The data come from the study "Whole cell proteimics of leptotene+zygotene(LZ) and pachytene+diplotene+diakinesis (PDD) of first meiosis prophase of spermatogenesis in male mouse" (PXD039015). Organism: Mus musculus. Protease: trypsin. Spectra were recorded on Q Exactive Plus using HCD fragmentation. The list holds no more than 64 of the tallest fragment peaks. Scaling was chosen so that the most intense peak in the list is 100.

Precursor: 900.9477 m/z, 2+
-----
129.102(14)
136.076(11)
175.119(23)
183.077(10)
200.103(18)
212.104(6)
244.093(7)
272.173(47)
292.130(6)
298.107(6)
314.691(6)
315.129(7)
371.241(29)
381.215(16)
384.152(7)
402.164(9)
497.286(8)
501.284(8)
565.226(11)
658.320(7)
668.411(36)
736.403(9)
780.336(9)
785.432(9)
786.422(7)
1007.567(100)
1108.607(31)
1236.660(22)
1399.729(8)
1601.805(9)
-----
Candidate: AQDSYQTPQNPSIVPR (confident)
Formula: C77H121N23O27
Monoisotopic mass: 1799.8802 Da
Share of listed intensity explained: 77%
Bonds covered: 10 of 15
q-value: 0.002
Species: Mus musculus
Precursor neutral mass: 1799.881 Da
Stretches of unproven order: A1-Q2, P8-N10, P11-I13
Fragment matches: immonium Y (136.076) | y1 (175.119) | b2-NH3 (183.077) | b2 (200.103) | int. NP (212.104) | int. QD (244.093) | y2 (272.173) | int. YQ (292.130) | b3-NH3 (298.107) | b3 (315.129) | y3 (371.241) | b4-H2O (384.152) | b4 (402.164) | b5 (565.226) | y6 (668.411) | y9 (1007.567) | y10 (1108.607) | y12 (1399.729) | y14 (1601.805)